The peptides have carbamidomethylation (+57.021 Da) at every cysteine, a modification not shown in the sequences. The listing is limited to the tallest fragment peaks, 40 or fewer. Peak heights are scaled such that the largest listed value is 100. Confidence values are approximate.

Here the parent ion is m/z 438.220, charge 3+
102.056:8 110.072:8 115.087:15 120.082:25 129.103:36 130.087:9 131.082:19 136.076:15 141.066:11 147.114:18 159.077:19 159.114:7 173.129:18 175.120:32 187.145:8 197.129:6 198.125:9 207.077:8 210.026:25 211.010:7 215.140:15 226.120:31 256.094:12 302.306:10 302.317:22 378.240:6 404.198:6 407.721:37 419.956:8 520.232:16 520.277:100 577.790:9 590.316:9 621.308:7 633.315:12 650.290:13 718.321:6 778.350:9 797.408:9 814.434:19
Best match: ASDPQPEAWRR, probability 99%
Elemental formula: C56H85N19O18
Monoisotopic mass: 1311.6320 Da
Matched intensity: 49%
Cleavages seen: 5 of 10
Observed mass: 1311.638 Da
Order not shown by the fragments: P4-Q5, P6-R10
Annotated peaks: 102.056 [imm E], 131.082 [a2], 141.066 [b2-H2O], 159.077 [b2], 175.120 [y1], 198.125 [PQ-CO internal], 226.120 [PQ internal], 256.094 [b3-H2O], 407.721 [y6^2], 520.277 [y8^2], 577.790 [y9^2], 621.308 [y10^2], 797.408 [y6-NH3], 814.434 [y6]

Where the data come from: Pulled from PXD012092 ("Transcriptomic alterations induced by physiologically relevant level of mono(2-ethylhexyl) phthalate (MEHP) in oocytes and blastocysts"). Sampled organism(s): Bos taurus. Experimental condition: material: in vitro matured oocytes (pool of 200). Digestion enzyme: trypsin. Instrument: Q Exactive.